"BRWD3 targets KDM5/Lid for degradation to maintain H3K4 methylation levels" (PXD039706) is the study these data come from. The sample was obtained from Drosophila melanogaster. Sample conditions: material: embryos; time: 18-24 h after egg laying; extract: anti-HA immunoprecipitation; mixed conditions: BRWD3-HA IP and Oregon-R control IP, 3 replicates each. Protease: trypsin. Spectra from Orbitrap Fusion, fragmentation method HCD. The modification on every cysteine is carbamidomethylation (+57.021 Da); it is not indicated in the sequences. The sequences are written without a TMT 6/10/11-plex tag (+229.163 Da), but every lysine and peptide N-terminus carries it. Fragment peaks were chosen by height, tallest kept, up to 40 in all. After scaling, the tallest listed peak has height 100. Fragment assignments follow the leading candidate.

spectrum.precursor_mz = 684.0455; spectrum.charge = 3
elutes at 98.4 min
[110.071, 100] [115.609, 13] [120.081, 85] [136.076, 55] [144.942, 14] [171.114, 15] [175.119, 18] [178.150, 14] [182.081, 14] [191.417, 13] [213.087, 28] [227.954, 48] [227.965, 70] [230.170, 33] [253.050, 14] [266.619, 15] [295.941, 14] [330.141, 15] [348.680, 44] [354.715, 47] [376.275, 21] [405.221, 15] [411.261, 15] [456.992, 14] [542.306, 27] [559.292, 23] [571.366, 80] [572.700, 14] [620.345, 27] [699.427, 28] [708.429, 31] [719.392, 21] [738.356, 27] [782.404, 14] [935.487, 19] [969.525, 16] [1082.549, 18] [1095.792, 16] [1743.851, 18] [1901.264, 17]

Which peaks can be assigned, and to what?
376.275	y1 +K
620.345	y3 +DE
1082.549	y7
571.366	b3 +LLD
708.429	b4 +H
354.715	b4^2
411.261	b5^2 +L
542.306	b7^2 +FD
110.071	imm(H)
120.081	imm(F)
230.170	cleaved tag

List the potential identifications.
LLDHLFDFSIDEK
Estimated confidence: confident